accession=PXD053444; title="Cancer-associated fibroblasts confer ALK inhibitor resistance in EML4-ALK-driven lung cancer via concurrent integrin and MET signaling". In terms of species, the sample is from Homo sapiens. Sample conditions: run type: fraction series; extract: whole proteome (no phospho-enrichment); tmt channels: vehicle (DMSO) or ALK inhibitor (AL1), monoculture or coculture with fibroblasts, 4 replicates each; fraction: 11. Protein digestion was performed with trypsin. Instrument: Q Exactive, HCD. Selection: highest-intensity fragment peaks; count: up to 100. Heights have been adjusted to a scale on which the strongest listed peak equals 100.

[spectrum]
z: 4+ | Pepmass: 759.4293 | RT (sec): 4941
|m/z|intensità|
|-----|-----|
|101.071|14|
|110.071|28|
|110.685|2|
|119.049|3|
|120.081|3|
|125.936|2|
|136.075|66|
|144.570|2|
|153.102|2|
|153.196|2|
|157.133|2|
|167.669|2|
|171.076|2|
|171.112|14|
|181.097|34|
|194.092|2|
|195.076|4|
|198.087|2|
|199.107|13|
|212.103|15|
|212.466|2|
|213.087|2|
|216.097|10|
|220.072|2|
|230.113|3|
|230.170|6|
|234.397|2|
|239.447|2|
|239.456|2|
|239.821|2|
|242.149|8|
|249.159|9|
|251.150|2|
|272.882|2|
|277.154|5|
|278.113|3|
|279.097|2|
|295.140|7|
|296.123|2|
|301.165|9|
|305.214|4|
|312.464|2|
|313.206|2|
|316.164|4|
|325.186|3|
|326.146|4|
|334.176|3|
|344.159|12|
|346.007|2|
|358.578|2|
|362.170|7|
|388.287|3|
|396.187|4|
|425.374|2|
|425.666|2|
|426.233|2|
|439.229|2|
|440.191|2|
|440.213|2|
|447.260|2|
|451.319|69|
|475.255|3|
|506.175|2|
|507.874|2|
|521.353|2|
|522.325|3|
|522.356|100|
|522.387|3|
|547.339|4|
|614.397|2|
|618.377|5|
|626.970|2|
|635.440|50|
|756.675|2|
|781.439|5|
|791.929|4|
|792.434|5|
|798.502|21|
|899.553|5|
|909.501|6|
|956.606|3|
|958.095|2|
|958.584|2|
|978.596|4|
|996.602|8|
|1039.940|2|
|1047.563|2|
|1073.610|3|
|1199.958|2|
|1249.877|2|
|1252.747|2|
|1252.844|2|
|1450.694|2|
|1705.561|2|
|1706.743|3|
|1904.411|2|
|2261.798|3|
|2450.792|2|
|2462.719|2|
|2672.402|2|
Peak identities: y1 451.319 | y2 522.356 | y3 635.440 | y4 798.502 | y5 899.553 | y6 996.602 | b2 547.339 | b3 618.377 | b4 781.439 | b5 909.501 | b10(2+) 791.929 | y6-H2O 978.596 | internal-PT-CO 171.112 | internal-PT-H2O 181.097 | internal-TN-H2O 198.087 | internal-PT 199.107 | internal-NP 212.103 | internal-TN 216.097 | internal-QT 230.113 | internal-LQ 242.149 | internal-YL-CO 249.159 | internal-HL 251.150 | internal-YL 277.154 | internal-PTY-H2O 344.159 | internal-PTY 362.170 | internal-PTYL 475.255 | imm Q 101.071 | imm H 110.071 | imm F 120.081 | imm Y 136.075 | whole tag 305.214 | b10(2+) M+1 792.434
Putative IDs:
#1 (tmtpro)-LEAYQHLFYLLQTNPTYLAK(tmtpro) | secure, 99%
PTMs: a TMTpro tag on the N-terminus and a TMTpro tag on K20; Theoretical neutral mass: 3033.6825 Da; Mass error: +1.8 ppm; Matched intensity: 76%; Cleavages seen: 11 of 19; Organism: Homo sapiens; Neutral mass: 3033.688 Da